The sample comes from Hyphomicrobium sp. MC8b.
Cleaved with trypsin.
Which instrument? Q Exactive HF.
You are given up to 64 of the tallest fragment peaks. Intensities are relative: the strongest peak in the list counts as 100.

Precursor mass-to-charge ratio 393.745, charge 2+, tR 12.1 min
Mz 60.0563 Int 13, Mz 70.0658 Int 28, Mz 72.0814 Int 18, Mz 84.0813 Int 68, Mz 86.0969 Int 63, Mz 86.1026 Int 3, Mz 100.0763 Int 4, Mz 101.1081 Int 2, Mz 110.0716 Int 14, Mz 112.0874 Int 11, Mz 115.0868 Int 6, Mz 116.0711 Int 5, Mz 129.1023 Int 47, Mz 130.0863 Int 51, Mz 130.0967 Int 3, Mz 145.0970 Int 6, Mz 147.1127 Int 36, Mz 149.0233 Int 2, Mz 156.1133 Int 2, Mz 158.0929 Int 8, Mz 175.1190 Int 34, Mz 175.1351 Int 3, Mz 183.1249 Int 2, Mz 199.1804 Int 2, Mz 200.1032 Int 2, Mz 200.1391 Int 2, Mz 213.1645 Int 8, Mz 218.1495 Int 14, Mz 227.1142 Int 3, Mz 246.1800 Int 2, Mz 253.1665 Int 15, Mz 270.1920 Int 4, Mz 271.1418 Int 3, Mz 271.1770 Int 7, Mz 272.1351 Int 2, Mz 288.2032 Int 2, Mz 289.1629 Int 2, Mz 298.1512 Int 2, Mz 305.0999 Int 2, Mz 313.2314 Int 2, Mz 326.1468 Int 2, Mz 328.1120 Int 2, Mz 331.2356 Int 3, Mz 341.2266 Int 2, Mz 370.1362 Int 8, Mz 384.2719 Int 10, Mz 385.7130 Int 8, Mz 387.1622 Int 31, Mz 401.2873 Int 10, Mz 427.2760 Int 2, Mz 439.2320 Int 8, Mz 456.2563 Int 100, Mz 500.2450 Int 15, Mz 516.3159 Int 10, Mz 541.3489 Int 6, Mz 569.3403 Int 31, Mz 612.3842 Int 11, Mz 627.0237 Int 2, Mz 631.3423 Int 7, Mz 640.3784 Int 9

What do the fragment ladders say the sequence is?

A precursor at m/z 393.745 with charge 2+ means a neutral mass of 785.475 Da.

y series, reading in from the C-terminus, initial value water plus a proton (19.018):
y1 147.1127: +128.0949 = K
y2 218.1495: +71.0368 = A
y3 331.2356: +113.0861 = L/I
From the final y ion to the full peptide (MH+): 455.25 = an unassigned stretch

The b ladder begins at 1.007 (a proton) and is read from the N-terminus:
b2 270.1920: +269.1847 = maybe L/I + R; order not shown
b3 341.2266: +71.0346 = A
b4 456.2563: +115.0297 = D
b5 569.3403: +113.0840 = L/I
b6 640.3784: +71.0381 = A
How far from the last b ion to MH+ minus water? 128.09 = K

These singly charged ions give only part of the sequence: [gap 269.1847]ADLAK. L stands for leucine or isoleucine, which have the same mass.

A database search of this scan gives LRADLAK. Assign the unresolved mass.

The gap of 269.1847 is LR, calculated 269.185.
Calculated mass 785.476 Da; observed 785.475 Da.

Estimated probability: 95%
Matched peaks: 147.1127 [y1+], 218.1495 [y2+], 331.2356 [y3+], 270.1920 [b2+], 341.2266 [b3+], 456.2563 [b4+], 569.3403 [b5+], 640.3784 [b6+], 129.1023 [y1-H2O+], 130.0863 [y1-NH3+], 200.1391 [y2-H2O+], 253.1665 [b2-NH3+], 439.2320 [b4-NH3+], 313.2314 [a3+], 541.3489 [a5+], 612.3842 [a6+], 84.0813 [imm K-NH3], 86.0969 [imm L/I], 101.1081 [imm K], 112.0874 [imm R-NH3]